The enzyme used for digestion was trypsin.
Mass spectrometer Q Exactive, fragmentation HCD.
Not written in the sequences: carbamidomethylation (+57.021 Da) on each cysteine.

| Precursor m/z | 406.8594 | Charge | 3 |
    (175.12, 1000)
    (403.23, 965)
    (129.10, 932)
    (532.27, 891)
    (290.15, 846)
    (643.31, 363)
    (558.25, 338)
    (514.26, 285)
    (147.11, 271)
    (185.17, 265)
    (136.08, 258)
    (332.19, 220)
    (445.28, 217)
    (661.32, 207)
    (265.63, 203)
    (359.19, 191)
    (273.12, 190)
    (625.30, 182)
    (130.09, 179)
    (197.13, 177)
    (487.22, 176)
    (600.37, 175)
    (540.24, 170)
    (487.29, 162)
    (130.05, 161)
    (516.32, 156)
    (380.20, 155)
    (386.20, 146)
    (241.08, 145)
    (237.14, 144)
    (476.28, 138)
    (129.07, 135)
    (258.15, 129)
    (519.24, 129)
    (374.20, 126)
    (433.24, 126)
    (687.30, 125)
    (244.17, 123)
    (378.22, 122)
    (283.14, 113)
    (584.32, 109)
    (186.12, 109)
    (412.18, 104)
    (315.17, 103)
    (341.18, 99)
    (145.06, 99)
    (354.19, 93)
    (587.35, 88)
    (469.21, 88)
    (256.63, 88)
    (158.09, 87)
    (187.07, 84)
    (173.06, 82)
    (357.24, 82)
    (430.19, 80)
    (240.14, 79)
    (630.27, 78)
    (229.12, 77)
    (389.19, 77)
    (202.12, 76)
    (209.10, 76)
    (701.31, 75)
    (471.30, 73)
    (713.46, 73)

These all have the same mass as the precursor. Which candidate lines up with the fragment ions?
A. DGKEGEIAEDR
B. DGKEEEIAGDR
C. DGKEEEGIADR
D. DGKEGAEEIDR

D fits best.

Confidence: high
Assigned peaks: 175.12 is y1, 290.15 is y2, 403.23 is y3, 202.12 is y3++, 532.27 is y4, 661.32 is y5, 173.06 is b2, 430.19 is b4, 487.22 is b5, 558.25 is b6, 687.30 is b7, 158.09 is y1-NH3, 273.12 is y2-NH3, 386.20 is y3-NH3, 514.26 is y4-H2O, 643.31 is y5-H2O, 283.14 is b3-H2O, 412.18 is b4-H2O, 469.21 is b5-H2O, 540.24 is b6-H2O, 145.06 is a2, 129.07 is GA internal, 186.12 is GK internal, 187.07 is EG internal, 229.12 is ID internal, 240.14 is KE-H2O internal, 258.15 is KE internal, 315.17 is GKE internal